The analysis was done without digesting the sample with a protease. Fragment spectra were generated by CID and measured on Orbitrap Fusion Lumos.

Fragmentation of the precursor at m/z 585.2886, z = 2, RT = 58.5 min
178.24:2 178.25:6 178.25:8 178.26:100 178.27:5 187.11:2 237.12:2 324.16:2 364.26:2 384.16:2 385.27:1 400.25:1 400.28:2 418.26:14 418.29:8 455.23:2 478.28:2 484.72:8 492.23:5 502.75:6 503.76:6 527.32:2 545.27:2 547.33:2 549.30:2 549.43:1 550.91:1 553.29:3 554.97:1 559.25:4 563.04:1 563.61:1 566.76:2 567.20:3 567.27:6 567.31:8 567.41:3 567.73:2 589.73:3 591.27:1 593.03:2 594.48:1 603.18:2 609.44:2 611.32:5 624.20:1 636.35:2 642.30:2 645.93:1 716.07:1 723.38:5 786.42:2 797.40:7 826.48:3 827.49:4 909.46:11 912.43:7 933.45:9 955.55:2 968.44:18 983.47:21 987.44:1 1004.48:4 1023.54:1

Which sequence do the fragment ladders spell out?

Precursor m/z = 585.2886, charge = 2+, neutral mass = 1168.563 Da.

y series, read from the C-terminus, starting from water plus a proton (19.018):
y2 237.12: +218.10 = tentatively A + F, order unknown
y3 384.16: +147.04 = M(+15.99)
y5 611.32: +227.16 = tentatively K + V, order unknown
y6 797.40: +186.08 = W
y7 912.43: +115.03 = D
y8 983.47: +71.04 = A
Step from the last y ion to MH+: 186.10 = tentatively S + V, order unknown

Reading the b ions from the N-terminus, with a proton (1.007) as the start:
b2 187.11: +186.10 = tentatively S + V, order unknown
b ion 559.25: +372.14 = maybe W + W
b ion 786.42: +227.17 = tentatively K + V, order unknown
b ion 933.45: +147.03 = M(+15.99)
b ion 1004.48: +71.03 = A
MH+ less water exceeds the last b ion by 147.08, corresponding to F

That gives (186.10 Da)ADW(227.17 Da)M[+15.9949]AF; these steps do not settle the rest.

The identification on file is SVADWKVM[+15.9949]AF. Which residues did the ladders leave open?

186.10: SV, 186.100 by calculation
227.17: KV, 227.163 by calculation
Calculated mass 1168.559 Da; observed 1168.563 Da.

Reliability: almost certain
Labelled peaks: 237.12 is y2, 384.16 is y3, 611.32 is y5, 797.40 is y6, 912.43 is y7, 983.47 is y8, 492.23 is y8^2, 187.11 is b2, 559.25 is b5, 786.42 is b7, 933.45 is b8, 1004.48 is b9, 502.75 is b9^2, 553.29 is prec-64^2